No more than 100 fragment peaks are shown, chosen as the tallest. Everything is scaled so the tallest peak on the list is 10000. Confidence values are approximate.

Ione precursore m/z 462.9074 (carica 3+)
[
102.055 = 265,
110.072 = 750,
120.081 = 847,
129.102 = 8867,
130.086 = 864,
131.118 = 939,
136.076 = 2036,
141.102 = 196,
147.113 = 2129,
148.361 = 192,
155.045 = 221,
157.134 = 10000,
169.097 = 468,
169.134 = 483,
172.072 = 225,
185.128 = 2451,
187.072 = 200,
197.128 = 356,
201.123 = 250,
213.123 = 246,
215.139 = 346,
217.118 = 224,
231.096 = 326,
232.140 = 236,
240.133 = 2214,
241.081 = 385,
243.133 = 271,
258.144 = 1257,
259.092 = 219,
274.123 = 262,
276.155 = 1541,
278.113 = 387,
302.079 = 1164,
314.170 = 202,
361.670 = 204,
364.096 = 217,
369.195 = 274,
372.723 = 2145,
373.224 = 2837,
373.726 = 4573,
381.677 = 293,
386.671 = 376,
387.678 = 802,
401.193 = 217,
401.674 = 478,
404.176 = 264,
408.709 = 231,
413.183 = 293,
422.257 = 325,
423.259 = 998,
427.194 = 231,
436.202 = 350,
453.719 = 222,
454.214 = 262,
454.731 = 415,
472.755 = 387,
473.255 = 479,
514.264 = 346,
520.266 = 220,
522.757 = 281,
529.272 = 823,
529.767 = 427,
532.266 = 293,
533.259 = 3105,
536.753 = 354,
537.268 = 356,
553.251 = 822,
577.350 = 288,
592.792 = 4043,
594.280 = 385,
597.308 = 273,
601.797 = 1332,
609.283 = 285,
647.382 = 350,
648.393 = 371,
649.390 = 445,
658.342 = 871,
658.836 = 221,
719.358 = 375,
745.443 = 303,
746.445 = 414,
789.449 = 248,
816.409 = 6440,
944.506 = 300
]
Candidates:
  ALEEKPSVAGEEK: 99%
Modified residues: none; Calculated mass: 1385.7038 Da; Precursor error: -2.5 ppm; Explained intensity: 57%; Backbone bonds with an ion: 9 of 12; Species: Liquorilactobacillus hordei; Residues whose order the peaks leave open: S7-V8, A9-E11
Explained peaks:
y1+ 147.113
y2+ 276.155
y5+ 533.259
y7+ 719.358
y8+ 816.409
y8++ 408.709
y9+ 944.506
y9++ 472.755
y11++ 601.797
y12++ 658.342
b2+ 185.128
b3+ 314.170
y1-H2O+ 129.102
y1-NH3+ 130.086
y2-H2O+ 258.144
y11-H2O++ 592.792
b7-H2O++ 369.195
a2+ 157.134
internal GE 187.072
internal LE-CO 215.139
internal EE-CO 231.096
internal EE-H2O 241.081
internal LE 243.133
internal EE 259.092
immonium E 102.055

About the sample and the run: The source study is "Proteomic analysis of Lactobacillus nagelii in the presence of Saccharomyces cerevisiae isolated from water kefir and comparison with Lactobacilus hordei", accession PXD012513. Conditions of this sample: organism: Liquorilactobacillus hordei; strain: TMW 1.1822; material: whole culture cells; treatment: none (single culture); time: 10 hour; medium: water kefir medium. The peptides result from digestion with trypsin. Recorded with HCD fragmentation (instrument: Q Exactive HF).